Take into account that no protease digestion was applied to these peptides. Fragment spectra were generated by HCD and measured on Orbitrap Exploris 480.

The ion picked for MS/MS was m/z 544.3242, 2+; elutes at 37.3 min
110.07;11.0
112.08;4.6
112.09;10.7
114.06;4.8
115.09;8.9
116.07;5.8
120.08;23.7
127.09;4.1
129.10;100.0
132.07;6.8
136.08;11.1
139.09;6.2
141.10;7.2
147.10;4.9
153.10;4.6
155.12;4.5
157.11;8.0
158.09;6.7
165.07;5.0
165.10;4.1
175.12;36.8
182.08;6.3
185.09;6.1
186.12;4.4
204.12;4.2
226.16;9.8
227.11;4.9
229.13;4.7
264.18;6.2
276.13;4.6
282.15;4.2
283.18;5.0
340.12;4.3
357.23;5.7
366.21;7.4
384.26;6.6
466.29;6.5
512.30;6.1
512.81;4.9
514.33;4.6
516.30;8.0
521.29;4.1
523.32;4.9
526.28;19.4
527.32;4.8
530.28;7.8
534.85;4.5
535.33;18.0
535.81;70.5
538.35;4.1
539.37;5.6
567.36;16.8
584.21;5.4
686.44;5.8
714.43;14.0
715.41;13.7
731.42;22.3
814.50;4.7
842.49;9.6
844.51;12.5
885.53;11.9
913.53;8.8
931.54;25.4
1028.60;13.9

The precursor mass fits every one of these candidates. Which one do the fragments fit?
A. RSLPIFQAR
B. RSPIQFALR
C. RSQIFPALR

Final answer: A, RSLPIFQAR. Matching b and y ions: 10 for A, 4 for B and 4 for C.

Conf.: very strong
Peaks accounted for: 535.81 = prec-NH3^2+; 175.12 = y1; 931.54 = y8; 120.08 = F immonium; 731.42 = y6; 567.36 = b5; 714.43 = b6; 844.51 = y7; 885.53 = a8; 112.09 = R-NH3 immonium; 842.49 = b7; 913.53 = b8; 157.11 = y1-H2O; 366.21 = y6^2+; 158.09 = y1-NH3; 686.44 = a6; 357.23 = b3; 539.37 = a5; 227.11 = b2-NH3; 229.13 = y2-NH3; 814.50 = a7